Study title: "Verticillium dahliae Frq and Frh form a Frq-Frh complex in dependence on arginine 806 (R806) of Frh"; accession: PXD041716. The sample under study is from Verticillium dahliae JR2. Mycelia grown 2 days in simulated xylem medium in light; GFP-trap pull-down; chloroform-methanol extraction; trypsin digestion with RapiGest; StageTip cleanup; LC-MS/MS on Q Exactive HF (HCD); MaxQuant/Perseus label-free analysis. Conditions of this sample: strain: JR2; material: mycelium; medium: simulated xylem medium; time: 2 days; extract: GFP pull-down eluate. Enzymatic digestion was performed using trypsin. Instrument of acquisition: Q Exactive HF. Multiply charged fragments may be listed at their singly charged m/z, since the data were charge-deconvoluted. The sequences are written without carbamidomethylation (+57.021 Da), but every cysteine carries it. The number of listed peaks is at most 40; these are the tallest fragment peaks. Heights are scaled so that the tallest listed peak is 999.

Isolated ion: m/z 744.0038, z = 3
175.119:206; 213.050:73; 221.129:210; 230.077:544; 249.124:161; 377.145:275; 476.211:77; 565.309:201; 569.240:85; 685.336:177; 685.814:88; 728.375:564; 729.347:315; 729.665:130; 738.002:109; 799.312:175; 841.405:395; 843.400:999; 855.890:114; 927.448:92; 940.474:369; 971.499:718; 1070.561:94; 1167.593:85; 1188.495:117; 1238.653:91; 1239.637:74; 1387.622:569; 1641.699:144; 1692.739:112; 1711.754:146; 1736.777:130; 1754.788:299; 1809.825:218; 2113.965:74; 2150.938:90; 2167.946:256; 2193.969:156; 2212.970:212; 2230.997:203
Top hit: DNFVITDESTVKDYYNIR and a calcium ion in place of two protons (+37.947 Da), position not fixed by the fragments (probable, 90%)
Peak assignments:
  175.12 y1
  213.05 b2-NH3
  230.08 b2
  377.15 b3
  476.21 b4
  565.31 y4
  728.38 y5
  738.00 p-H2O(3+)
  843.40 y6
  927.45 y15(2+)
  971.50 y7
  1070.56 y8
  1387.62 b12
  1641.70 y13
  1736.78 y14-H2O
  1754.79 y14